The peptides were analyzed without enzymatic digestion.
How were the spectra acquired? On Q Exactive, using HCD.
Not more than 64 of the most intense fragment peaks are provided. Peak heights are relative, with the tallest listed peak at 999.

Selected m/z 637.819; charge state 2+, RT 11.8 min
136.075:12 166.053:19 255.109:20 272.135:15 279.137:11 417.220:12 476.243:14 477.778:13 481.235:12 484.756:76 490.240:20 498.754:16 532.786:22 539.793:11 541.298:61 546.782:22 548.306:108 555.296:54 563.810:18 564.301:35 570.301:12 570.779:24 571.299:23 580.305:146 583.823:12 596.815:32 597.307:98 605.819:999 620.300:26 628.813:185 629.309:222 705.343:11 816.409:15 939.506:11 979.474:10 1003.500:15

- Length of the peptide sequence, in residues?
  It contains 9 residues.

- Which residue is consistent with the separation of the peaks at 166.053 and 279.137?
  Measured gap 113.084 versus residue mass 113.084: a match to leucine or isoleucine (L/I).

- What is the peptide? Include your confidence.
  DRYNRKYLM[Oxidation] - 99%

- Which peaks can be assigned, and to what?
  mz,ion
166.053,y1
279.137,y2
570.301,y4
1003.500,y7
580.305,y8^2
272.135,b2
705.343,b5
417.220,b6^2
498.754,b7^2
555.296,b8^2
939.506,y7-64
548.306,y8-64^2
255.109,b2-17
816.409,b6-17
979.474,b7-17
490.240,b7-17^2
546.782,b8-17^2
605.819,precursor-64^2
628.813,precursor-18^2
629.309,precursor-17^2
136.075,imm(Y)

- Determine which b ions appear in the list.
  b2, b5, b6, b7 and b8.